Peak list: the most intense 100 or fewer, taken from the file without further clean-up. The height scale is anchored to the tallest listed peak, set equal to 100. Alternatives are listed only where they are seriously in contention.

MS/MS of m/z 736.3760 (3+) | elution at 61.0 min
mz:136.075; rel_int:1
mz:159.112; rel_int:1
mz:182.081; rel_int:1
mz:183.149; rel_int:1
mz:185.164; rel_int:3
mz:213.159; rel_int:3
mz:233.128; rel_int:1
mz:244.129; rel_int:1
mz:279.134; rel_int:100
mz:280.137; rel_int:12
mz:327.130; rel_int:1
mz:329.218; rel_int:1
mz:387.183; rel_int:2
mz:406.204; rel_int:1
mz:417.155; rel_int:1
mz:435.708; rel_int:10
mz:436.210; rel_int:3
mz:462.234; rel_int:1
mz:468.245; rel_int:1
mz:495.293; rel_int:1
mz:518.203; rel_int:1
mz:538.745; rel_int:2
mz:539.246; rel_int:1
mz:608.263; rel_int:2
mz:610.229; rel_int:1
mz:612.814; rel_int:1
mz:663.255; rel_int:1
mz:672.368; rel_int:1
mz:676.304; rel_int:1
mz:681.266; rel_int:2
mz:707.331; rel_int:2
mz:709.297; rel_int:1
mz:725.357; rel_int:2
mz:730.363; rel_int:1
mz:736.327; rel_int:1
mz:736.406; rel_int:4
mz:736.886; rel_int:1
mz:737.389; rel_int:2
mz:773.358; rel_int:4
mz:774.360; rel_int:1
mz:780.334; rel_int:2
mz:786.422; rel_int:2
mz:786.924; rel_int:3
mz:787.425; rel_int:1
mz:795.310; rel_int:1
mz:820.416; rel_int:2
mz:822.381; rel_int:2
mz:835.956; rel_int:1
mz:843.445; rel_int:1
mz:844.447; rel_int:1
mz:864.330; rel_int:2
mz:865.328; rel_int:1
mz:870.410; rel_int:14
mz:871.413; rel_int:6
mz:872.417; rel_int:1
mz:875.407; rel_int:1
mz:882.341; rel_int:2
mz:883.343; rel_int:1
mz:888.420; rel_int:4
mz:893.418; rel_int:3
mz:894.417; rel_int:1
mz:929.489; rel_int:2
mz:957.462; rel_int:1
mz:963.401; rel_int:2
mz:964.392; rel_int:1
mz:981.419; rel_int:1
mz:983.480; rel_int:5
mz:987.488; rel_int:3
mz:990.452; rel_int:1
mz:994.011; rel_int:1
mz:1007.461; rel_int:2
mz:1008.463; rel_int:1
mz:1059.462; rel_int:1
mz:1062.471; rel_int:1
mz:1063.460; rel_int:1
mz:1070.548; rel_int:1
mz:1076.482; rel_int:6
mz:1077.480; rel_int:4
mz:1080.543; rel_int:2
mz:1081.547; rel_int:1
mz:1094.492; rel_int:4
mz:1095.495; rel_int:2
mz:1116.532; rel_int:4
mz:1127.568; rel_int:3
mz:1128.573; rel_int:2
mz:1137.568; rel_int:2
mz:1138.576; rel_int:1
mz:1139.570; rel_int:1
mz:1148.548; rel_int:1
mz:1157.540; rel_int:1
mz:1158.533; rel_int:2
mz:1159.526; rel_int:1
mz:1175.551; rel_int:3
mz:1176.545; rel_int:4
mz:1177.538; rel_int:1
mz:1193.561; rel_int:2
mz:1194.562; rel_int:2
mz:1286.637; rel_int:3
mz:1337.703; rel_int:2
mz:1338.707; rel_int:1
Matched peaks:
y5	676.304
y6 +P	773.358
y6++	387.183
y7 +P	870.410
y7++	435.708
y9 +PL	1080.543
y10 +G	1137.568
b9	957.462
b10 +L	1070.548
b11 +G	1127.568
b12++ +P	612.814
b13 +L	1337.703
y18-H2O++	987.488
precursor-H2O+++	730.363
int. PND	327.130
y7++ isotope	436.210
y6 isotope	774.360
y7 isotope	871.413
y7 2nd isotope	872.417
y9 isotope	1081.547
b11 isotope	1128.573
y10 isotope	1138.576
b13 isotope	1338.707
Leading candidate: SKTSLNPNDLGPLPPGWEER
Estimated confidence: high
Could also be: nothing close
Mods: none
Molecular formula: C97H151N27O32
Theoretical neutral mass: 2206.1018 Da
Explained intensity: 21%
Bond coverage: 7 of 19
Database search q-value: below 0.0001
Protein: E3 ubiquitin-protein ligase NEDD4-like (NEDD4L, Q96PU5)
Residues: 538-557
Precursor neutral mass: 2206.106 Da
Order not shown by the fragments: S1-D9, G16-R20

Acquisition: Biological source: Homo sapiens. Conditions of this sample: strain: U2OS; material: cells; genotype: overexpression of TMEM55B-GFP; extract: GFP immunoprecipitation, gel bands. Peptides were produced with trypsin as the protease. The fragmentation method was HCD, and the measurements were made on Orbitrap Fusion Lumos.